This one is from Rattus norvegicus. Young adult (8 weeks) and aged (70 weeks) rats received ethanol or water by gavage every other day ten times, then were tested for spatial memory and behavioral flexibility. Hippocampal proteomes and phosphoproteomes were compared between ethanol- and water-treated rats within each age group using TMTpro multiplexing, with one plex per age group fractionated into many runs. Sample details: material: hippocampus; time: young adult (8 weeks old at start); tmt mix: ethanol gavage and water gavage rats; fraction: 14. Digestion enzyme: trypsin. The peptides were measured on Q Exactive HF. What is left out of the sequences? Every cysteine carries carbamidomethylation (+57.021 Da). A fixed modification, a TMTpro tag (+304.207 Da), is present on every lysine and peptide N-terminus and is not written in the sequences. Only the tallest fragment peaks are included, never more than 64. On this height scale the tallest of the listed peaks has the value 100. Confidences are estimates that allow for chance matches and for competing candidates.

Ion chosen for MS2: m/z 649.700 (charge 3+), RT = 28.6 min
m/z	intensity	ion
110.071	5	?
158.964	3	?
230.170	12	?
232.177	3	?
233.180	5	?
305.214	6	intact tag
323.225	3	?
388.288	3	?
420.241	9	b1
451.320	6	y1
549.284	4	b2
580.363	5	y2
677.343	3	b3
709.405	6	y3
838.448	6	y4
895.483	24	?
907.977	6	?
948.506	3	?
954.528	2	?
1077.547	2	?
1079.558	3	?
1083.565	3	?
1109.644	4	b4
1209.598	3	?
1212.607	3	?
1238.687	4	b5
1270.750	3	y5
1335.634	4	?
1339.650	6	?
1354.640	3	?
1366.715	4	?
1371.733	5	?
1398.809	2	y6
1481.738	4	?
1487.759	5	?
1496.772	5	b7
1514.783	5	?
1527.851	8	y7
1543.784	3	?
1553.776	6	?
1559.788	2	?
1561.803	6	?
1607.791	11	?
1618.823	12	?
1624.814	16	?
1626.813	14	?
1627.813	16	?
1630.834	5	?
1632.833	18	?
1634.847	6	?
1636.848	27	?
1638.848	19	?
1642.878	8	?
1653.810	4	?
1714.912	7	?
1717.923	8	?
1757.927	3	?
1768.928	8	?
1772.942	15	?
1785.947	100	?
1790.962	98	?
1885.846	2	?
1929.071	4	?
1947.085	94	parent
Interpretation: DEQKEEEK, probability 0.90
Calculated mass: 1946.0778 Da
Matched intensity: 23%
Cleavages seen: 7 of 7
Protein: Neurofilament medium polypeptide (Nefm, P12839)